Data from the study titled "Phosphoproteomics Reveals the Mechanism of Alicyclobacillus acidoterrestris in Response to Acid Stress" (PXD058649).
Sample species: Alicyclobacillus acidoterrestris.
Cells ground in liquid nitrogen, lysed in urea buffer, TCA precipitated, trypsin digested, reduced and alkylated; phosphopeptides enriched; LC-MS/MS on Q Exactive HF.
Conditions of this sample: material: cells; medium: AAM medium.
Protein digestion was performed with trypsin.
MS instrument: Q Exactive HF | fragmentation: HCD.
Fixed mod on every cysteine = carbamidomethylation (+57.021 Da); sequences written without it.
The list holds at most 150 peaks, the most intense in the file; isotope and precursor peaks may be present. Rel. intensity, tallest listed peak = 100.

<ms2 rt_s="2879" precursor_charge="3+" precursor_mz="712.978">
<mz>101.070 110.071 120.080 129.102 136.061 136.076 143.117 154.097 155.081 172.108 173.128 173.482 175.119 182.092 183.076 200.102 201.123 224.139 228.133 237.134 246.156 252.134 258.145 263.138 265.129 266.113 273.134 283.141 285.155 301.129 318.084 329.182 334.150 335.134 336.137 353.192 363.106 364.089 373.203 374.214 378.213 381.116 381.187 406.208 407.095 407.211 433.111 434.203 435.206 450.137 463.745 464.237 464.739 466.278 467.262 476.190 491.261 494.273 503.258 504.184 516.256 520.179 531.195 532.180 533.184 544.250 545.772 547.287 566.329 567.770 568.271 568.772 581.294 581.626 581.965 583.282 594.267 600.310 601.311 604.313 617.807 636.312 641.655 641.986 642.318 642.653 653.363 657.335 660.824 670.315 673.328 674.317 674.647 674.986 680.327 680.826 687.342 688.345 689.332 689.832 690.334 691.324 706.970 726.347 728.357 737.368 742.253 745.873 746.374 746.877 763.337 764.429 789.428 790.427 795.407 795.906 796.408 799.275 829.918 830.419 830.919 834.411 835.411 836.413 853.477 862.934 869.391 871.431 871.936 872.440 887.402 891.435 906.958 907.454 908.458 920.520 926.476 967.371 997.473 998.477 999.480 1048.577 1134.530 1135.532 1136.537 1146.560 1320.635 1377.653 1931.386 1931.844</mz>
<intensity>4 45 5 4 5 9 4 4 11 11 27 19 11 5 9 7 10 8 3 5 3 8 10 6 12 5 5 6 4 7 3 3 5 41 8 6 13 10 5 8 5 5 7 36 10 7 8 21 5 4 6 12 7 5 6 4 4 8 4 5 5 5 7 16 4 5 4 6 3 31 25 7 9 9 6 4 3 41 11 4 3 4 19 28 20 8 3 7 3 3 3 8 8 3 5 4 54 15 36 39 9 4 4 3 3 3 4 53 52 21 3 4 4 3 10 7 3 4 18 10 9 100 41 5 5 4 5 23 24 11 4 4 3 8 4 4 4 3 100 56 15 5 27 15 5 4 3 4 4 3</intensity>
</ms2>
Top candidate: QAT[+79.9663]S[+79.9663]VLGSVHYFSPEQAR [0.99]
Modifications: phosphorylation on T3 and phosphorylation on S4; Molecular formula: C87H135N25O34P2; Calculated monoisotopic mass: 2135.9079 Da; Intensity explained: 60%; Bonds covered: 15 of 17; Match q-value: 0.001; Protein match: Serine/threonine-protein kinase PrkC (pknB, T0DQ25); Location: 167-184; Taxon: Alicyclobacillus acidoterrestris
Identified fragments: 101.070 (a1), 110.071 (imm(H)), 120.080 (imm(F)), 136.076 (imm(Y)), 172.108 (a2), 175.119 (y1), 182.092 (b2-H2O), 183.076 (b2-NH3), 200.102 (b2), 237.134 (internal VH), 246.156 (y2), 252.134 (y4^2+), 258.145 (internal LGS), 273.134 (internal HY-CO), 283.141 (b3-H3PO4), 301.129 (internal HY), 363.106 (b3-H2O), 364.089 (b3-NH3), 374.214 (y3), 381.116 (b3), 381.187 (internal GSVH), 450.137 (b4-H3PO4), 503.258 (y4), 567.770 (y9^2+), 568.271 (y9^2+ M+1), 568.772 (y9^2+ M+2), 583.282 (y5-NH3), 600.310 (y5), 601.311 (y5 M+1), 660.824 (y11^2+), 670.315 (y6-NH3), 687.342 (y6), 688.345 (y6 M+1), 689.332 (y12^2+), 689.832 (y12^2+ M+1), 690.334 (y12^2+ M+2), 706.970 (p-H2O^3+), 742.253 (b6-H2O), 745.873 (y13^2+), 746.374 (y13^2+ M+1), 746.877 (y13^2+ M+2), 795.407 (y14^2+), 795.906 (y14^2+ M+1), 796.408 (y14^2+ M+2), 799.275 (b7-H2O), 829.918 (y15-H3PO4^2+), 830.419 (y15-H3PO4^2+ M+1), 830.919 (y15-H3PO4^2+ M+2), 834.411 (y7), 835.411 (y7 M+1), 836.413 (y7 M+2), 997.473 (y8), 998.477 (y8 M+1), 999.480 (y8 M+2), 1134.530 (y9), 1135.532 (y9 M+1), 1136.537 (y9 M+2), 1320.635 (y11), 1377.653 (y12)